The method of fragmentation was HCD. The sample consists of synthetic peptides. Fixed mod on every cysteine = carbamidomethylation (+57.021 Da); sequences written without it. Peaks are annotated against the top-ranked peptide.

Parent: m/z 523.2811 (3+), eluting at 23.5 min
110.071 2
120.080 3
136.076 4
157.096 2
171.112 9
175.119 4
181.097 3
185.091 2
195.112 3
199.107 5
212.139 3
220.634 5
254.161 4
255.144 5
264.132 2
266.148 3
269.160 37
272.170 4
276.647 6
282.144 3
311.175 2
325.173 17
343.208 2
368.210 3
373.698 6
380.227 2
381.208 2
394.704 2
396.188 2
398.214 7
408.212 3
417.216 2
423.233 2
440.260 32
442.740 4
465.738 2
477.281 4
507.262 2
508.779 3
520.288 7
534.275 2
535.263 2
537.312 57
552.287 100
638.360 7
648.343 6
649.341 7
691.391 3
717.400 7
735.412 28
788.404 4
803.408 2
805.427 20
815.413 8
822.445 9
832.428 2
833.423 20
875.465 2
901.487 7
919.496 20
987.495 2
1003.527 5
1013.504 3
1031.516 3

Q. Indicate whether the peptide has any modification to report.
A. No, none.

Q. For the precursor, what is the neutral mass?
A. 1566.821 Da, obtained as 3 × (m/z − 1.00728).

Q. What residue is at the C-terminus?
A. Arginine (R)

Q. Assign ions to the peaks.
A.
175.12 → y1
272.17 → y2
343.21 → y3
440.26 → y4
220.63 → y4(2+)
537.31 → y5
269.16 → y5(2+)
638.36 → y6
735.41 → y7
368.21 → y7(2+)
822.45 → y8
919.50 → y9
508.78 → y10(2+)
254.16 → b2
398.21 → b4
552.29 → b6
276.65 → b6(2+)
649.34 → b7
325.17 → b7(2+)
373.70 → b8(2+)
833.42 → b9
417.22 → b9(2+)
465.74 → b10(2+)
1031.52 → b11
255.14 → y2-NH3
423.23 → y4-NH3
520.29 → y5-NH3
717.40 → y7-H2O
901.49 → y9-H2O
534.28 → b6-H2O
535.26 → b6-NH3
815.41 → b9-H2O
408.21 → b9-H2O(2+)
1013.50 → b11-H2O
507.26 → b11-H2O(2+)
805.43 → a9
1003.53 → a11
157.10 → int(PS-CO)
171.11 → int(PT-CO)
181.10 → int(PT-H2O)
185.09 → int(PS)
195.11 → int(PP)
199.11 → int(PT)
264.13 → int(PPS-H2O)
266.15 → int(PPA)
282.14 → int(PPS)
396.19 → int(PSGPG)

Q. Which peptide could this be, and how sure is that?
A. RPSGPGPPSPTPPAPR
Match confidence: 99%

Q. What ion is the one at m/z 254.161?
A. The ion at m/z 254.161 is b2, corresponding to the first 2 residues (RP), charge 1+.

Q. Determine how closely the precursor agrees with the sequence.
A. We calculate m/z 523.2828, so the error is -3.3 ppm.